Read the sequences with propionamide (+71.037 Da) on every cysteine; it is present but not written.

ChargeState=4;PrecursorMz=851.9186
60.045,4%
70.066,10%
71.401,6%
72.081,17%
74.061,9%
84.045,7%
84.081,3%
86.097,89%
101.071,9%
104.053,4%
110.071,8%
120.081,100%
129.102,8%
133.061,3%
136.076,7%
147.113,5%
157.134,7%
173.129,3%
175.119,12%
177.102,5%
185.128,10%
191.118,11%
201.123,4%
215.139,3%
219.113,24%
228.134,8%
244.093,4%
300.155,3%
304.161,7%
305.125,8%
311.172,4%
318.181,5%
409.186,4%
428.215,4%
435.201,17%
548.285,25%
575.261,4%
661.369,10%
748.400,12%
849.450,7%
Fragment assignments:
175.119	y1 +R
304.161	y2 +E
435.201	y3 +M
548.285	y4 +L
661.369	y5 +L
748.400	y6 +S
849.450	y7 +T
185.128	b2 +LA
300.155	b3 +D
428.215	b4 +Q
157.134	a2
173.129	int SL-CO
201.123	int SL
244.093	int DQ
318.181	int GFL
60.045	imm. S
72.081	imm. V
74.061	imm. T
84.045	imm. E-H2O
86.097	imm. L/I
101.071	imm. Q
104.053	imm. M
110.071	imm. H
120.081	imm. F
Peptide: LADQCTGLQGFLVFHSFGGGTGSGFTSLLMER (fairly high)
Monoisotopic mass: 3403.6329 Da
Mass error: +3.6 ppm
Intensity explained: 77%
Bond coverage: 10 of 31
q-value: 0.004
Order not fixed by the main ion series: L1-A2, C5-F25

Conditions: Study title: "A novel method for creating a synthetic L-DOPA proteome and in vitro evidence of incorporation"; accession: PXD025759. Material from Homo sapiens was analysed. Conditions of this sample: strain: SH-SY5Y; material: cell lysate tryptic digest (pooled, untreated cells); treatment: none (unconverted control digest); dose: none. The peptides result from digestion with trypsin. Measurements were performed with Q Exactive as the instrument.